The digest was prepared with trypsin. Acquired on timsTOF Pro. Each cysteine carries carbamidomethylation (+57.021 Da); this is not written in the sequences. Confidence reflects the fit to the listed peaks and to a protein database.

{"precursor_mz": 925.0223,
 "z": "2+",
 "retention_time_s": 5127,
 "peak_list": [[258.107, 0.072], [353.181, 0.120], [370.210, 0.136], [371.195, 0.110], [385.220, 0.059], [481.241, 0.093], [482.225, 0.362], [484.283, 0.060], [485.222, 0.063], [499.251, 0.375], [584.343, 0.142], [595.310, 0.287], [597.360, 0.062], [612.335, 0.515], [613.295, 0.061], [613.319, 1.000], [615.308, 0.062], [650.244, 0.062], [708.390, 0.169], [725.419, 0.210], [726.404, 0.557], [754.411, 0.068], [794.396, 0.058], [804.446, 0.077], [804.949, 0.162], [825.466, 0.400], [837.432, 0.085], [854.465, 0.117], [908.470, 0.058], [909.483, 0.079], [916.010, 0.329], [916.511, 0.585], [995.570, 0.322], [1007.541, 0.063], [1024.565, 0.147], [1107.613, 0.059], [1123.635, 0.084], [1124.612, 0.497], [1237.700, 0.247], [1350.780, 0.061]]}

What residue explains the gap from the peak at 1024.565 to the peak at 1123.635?
The spacing comes out at 99.070. That corresponds to valine (V), residue mass 99.068.

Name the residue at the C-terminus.
Residue: lysine (K).

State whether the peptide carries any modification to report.
No modification to report.

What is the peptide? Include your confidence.
QIQELIEAVVLPMTHK
Conf.: 0.99
Close rivals: none found

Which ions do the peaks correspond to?
258.107 internal QE | 353.181 b3-NH3 | 370.210 b3 | 371.195 internal IQE | 385.220 y3 | 481.241 b4-H2O | 482.225 b4-NH3 | 499.251 b4 | 584.343 a5 | 595.310 b5-NH3 | 612.335 b5 | 613.319 y5 | 708.390 b6-NH3 | 725.419 b6 | 726.404 y6 | 804.446 y14++ | 825.466 y7 | 837.432 b7-NH3 | 854.465 b7 | 908.470 b8-NH3 | 916.010 prec-H2O++ | 916.511 prec-NH3++ | 995.570 y9 | 1007.541 b9-NH3 | 1024.565 b9 | 1123.635 b10 | 1124.612 y10 | 1237.700 y11 | 1350.780 y12

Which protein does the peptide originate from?
AAA+ ATPase domain-containing protein (EDS130_LOCUS5966, A0A813U6N2, Adineta ricciae), residues 194 to 209; the same sequence is also encoded elsewhere (other genes: 8).

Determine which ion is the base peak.
What appears at m/z 613.319 is y5, namely the last 5 residues (PMTHK), charge 1+.

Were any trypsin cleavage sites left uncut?
None present.

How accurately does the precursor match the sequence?
The theoretical value, m/z 925.0162, yields a relative error of +6.6 ppm.